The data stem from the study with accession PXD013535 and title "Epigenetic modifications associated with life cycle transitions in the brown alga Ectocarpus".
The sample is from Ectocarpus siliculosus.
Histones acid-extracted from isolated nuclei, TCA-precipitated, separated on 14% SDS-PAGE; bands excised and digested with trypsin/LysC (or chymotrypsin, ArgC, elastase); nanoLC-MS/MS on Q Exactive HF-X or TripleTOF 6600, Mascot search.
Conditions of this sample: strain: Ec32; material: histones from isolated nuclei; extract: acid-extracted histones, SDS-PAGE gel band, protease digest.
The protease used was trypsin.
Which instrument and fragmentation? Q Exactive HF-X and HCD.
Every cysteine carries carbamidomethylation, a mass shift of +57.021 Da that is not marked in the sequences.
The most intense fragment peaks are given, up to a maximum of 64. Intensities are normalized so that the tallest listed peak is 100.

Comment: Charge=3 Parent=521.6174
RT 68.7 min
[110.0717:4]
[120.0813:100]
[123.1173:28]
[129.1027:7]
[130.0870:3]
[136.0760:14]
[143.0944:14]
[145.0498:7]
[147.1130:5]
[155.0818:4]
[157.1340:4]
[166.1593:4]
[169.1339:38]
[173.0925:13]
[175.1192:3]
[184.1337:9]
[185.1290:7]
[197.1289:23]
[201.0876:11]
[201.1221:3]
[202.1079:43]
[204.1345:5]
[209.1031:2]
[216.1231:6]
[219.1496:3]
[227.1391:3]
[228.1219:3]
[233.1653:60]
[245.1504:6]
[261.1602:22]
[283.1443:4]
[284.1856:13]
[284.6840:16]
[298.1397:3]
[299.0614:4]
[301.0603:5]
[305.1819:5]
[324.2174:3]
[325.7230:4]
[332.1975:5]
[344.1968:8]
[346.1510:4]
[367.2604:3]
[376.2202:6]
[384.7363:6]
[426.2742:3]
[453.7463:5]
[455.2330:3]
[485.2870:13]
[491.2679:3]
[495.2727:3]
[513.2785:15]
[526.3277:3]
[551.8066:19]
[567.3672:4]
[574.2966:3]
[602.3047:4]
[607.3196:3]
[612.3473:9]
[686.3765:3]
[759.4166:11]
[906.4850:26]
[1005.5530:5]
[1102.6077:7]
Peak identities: y1 = 147.1130; y2 = 204.1345; y3 = 305.1819; y4 = 376.2202; y5 = 513.2785; y6 = 612.3473; y7 = 759.4166; y8 = 906.4850; y8^2 = 453.7463; y9 = 1005.5530; y10 = 1102.6077; y10^2 = 551.8066; b2 = 261.1602; b3 = 332.1975; y1-H2O = 129.1027; y1-NH3 = 130.0870; y5-H2O = 495.2727; y11-H2O^2 = 607.3196; a2 = 233.1653; int(AT-H2O) = 155.0818; int(LA-CO) = 157.1340; int(PV-CO) = 169.1339; int(AT) = 173.0925; int(LA) = 185.1290; int(PV) = 197.1289; int(AE) = 201.0876; int(HA) = 209.1031; int(AEP) = 298.1397; int(PVF) = 344.1968; int(PVFF) = 491.2679; imm(H) = 110.0717; imm(F) = 120.0813
Best hit: FLAEPVFFVHATGK
Estimated confidence: 99%
Other possibilities: none
Modified residues: none | Molecular formula: C77H111N17O18 | Share of listed intensity explained: 64% | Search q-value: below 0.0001 | Protein's organism: Ectocarpus siliculosus | Precursor neutral mass: 1561.830 Da | Order taken from the database: F1-L2